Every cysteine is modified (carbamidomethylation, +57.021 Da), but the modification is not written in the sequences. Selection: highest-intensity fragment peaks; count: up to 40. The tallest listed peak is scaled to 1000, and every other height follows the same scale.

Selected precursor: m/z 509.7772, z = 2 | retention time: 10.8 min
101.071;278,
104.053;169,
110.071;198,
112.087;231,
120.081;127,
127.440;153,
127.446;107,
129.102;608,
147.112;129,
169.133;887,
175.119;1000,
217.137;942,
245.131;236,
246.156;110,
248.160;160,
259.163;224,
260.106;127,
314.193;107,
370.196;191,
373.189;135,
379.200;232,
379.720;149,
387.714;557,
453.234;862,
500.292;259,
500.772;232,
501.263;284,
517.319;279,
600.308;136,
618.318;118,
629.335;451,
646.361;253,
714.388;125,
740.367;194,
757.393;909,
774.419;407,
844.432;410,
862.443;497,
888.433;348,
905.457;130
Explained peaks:
- y_1, 175.119
- y_4, 517.319
- y_4^2, 259.163
- y_5, 646.361
- y_6, 774.419
- y_6^2, 387.714
- y_7, 905.457
- y_7^2, 453.234
- b_2, 245.131
- b_3, 373.189
- b_7, 844.432
- y_2-17, 314.193
- y_4-17, 500.292
- y_5-17, 629.335
- y_6-17, 757.393
- y_6-17^2, 379.200
- y_7-17, 888.433
- a_2, 217.137
- p-18^2, 500.772
- p-17^2, 501.263
- internal MQ, 260.106
- imm. Q, 101.071
- imm. M, 104.053
- imm. R-17, 112.087
Ranked matches:
1. LMQESVRR (confident, 99%)
Monoisotopic mass: 1017.5389 Da | Error: +0.9 ppm | Matched intensity: 70% | Measured neutral mass: 1017.540 Da | Order not fixed by the main ion series: S5-R7

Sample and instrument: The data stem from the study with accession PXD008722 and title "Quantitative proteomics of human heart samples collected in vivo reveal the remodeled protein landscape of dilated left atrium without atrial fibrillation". Origin (species): Homo sapiens. Conditions of this sample: material: right atrium biopsy; clinical group: mitral valve regurgitation; fraction: 3. Digest: trypsin. Fragment spectra were generated by HCD and measured on Q Exactive.